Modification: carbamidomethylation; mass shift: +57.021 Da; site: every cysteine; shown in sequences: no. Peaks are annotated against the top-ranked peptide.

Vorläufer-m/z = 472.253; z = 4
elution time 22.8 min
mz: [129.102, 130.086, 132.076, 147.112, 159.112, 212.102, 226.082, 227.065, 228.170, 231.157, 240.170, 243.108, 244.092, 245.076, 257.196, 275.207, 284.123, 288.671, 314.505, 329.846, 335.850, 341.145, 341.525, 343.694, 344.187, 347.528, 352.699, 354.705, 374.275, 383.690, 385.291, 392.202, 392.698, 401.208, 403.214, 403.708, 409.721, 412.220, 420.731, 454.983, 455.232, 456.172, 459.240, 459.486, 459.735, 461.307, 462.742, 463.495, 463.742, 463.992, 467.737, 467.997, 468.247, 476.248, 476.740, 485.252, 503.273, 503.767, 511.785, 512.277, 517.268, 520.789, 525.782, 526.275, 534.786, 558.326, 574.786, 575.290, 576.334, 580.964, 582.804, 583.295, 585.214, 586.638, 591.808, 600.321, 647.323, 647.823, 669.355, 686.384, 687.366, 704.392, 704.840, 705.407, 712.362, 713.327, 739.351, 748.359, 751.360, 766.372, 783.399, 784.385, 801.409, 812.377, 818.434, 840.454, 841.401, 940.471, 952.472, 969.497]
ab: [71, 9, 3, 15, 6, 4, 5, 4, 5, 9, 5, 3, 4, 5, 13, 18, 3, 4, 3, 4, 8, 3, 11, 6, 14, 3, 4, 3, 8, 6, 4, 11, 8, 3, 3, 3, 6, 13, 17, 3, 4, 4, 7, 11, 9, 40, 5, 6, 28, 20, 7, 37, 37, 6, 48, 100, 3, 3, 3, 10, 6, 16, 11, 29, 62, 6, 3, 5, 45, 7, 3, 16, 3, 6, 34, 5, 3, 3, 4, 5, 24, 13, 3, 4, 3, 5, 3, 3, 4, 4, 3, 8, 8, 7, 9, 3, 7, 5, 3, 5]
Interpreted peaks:
mz,ion
147.112,y1 +K
275.207,y2 +K
374.275,y3 +V
461.307,y4 +S
231.157,y4²⁺
576.334,y5 +D
288.671,y5²⁺
704.392,y6 +Q
352.699,y6²⁺
818.434,y7 +N
409.721,y7²⁺
751.360,y13²⁺
586.638,y15³⁺ +KK
257.196,b2 +KK
129.102,b2²⁺
385.291,b3 +K
840.454,b7
420.731,b7²⁺
969.497,b8 +E
485.252,b8²⁺
534.786,b9²⁺ +V
591.808,b10²⁺ +N
130.086,y1-NH3
558.326,y5-H2O
686.384,y6-H2O
687.366,y6-NH3
343.694,y6-H2O²⁺
344.187,y6-NH3²⁺
801.409,y7-NH3
401.208,y7-NH3²⁺
240.170,b2-NH3
354.705,b6-NH3²⁺
412.220,b7-NH3²⁺
952.472,b8-NH3
476.248,b8-H2O²⁺
476.740,b8-NH3²⁺
525.782,b9-H2O²⁺
526.275,b9-NH3²⁺
582.804,b10-H2O²⁺
583.295,b10-NH3²⁺
647.323,b11-NH3²⁺
704.840,b12-NH3²⁺
748.359,b13-NH3²⁺
467.997,parent-NH3⁴⁺
212.102,int PN
226.082,int NE-H2O
227.065,int ED-H2O
228.170,int VK
243.108,int NQ
244.092,int NE
245.076,int ED
341.145,int PNE
456.172,int PNED
585.214,int PNEDE
468.247,parent-NH3⁴⁺ 13C
647.823,b11-NH3²⁺ 13C
Best match: KKKPNEDEVNQDSVKK - very strong, 99%
Monoisotopic mass: 1884.9905 Da
Precursor neutral mass: 1884.983 Da

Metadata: The analysed material came from Homo sapiens. For digestion, trypsin was used. Peptide fragmentation: HCD.